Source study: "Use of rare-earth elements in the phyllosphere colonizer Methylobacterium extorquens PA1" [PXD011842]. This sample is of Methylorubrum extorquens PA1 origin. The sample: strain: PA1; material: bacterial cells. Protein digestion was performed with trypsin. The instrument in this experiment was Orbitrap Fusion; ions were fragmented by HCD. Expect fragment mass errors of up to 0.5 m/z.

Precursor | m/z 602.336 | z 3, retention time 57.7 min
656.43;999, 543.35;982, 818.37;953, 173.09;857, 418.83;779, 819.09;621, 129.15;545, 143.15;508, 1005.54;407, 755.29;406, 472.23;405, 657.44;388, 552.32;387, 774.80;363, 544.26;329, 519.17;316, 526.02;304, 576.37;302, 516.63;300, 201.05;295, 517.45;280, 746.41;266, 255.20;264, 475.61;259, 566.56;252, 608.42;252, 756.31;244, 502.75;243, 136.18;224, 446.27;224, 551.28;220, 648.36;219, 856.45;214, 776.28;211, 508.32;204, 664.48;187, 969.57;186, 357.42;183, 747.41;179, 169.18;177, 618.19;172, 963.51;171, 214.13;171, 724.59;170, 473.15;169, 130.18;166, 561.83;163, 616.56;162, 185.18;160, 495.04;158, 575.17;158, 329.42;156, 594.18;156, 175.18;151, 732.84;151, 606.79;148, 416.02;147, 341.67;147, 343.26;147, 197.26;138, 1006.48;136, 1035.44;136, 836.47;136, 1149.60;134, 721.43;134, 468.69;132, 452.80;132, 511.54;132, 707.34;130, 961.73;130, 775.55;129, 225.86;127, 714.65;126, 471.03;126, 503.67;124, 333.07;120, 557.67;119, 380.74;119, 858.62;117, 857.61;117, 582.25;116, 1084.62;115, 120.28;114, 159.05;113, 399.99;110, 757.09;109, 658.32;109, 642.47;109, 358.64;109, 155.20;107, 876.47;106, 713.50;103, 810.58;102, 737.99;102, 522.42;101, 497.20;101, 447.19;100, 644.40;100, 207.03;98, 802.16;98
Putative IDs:
1. GGKIDHLDITVLAEAPR - 99%
Modified residues: none
Elemental formula: C79H133N23O25
Calculated mass: 1803.9843 Da
Share of listed intensity explained: 31%
Bonds covered: 10 of 16
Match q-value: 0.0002
Marked peaks:
ion	m/z
y1 +R	175.18
y3 +AP	343.26
y4 +E	472.23
y5 +A	543.35
y6 +L	656.43
y7 +V	755.29
y8 +T	856.45
y9 +I	969.57
y10 +D	1084.62
b6	608.42
b7 +L	721.43
b8 +D	836.47
b8 2+	418.83
b9 2+ +I	475.61
b10 2+ +T	526.02
b11 +V	1149.60
y2-NH3	255.20
y4 iso1	473.15
y5 iso1	544.26
y6 iso1	657.44
y7 iso1	756.31
y8 iso1	857.61